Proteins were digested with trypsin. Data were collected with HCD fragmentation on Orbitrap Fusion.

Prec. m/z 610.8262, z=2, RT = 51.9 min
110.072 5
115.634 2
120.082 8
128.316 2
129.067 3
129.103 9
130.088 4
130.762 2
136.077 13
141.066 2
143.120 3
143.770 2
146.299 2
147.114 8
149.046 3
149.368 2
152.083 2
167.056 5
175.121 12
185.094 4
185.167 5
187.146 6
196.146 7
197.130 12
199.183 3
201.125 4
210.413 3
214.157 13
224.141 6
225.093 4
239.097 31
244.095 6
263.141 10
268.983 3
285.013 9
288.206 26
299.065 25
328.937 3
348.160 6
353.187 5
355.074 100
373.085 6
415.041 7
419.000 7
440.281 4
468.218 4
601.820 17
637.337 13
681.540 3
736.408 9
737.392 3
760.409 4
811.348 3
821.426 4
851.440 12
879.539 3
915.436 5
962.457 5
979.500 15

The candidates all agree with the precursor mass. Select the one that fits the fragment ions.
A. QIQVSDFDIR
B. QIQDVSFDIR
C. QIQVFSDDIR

B = QIQDVSFDIR.

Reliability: near certain
Labelled peaks:
288.206	y2+
601.820	parent-H2O++
979.500	y8+
637.337	y5+
214.157	a2+
851.440	y7+
175.121	y1+
736.408	y6+
120.082	imm F
224.141	b2-H2O+
353.187	b3-NH3+
915.436	b8-H2O+
468.218	b4-NH3+